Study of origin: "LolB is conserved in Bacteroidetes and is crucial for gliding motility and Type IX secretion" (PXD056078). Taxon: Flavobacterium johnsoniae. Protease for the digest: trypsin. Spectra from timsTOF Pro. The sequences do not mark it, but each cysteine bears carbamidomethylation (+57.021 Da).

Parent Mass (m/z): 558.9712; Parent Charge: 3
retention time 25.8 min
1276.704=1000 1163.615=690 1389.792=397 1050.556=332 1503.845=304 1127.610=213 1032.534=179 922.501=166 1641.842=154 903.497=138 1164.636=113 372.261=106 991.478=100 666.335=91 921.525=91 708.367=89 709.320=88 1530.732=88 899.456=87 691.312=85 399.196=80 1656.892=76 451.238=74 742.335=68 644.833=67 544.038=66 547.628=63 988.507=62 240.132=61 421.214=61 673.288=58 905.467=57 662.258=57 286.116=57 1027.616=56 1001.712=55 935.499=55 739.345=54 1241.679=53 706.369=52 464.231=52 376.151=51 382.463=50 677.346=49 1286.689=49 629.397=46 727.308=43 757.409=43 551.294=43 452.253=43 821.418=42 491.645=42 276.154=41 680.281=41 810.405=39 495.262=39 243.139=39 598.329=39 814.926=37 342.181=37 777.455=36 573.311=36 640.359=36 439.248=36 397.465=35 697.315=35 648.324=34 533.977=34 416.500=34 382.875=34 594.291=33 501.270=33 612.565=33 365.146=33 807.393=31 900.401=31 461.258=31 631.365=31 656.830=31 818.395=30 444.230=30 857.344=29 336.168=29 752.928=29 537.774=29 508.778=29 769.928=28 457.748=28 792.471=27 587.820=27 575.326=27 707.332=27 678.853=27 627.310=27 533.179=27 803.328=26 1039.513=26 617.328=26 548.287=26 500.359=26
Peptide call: GNNLLLEEYEKPKK [99%]
Elemental formula: C75H123N19O24
Theoretical neutral mass: 1673.8988 Da
Precursor mass error: -4.2 ppm
Bond coverage: 10 of 13
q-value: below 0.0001
Fragment matches: y3 = 372.261; y4 = 500.359; y5 = 629.397; y6 = 792.471; y7++ = 461.258; y8 = 1050.556; y9 = 1163.615; y10 = 1276.704; y11 = 1389.792; y12 = 1503.845; b3 = 286.116; b4 = 399.196; y7-H2O = 903.497; y7-H2O++ = 452.253; y8-H2O = 1032.534; y9-H2O++ = 573.311; b5-NH3 = 495.262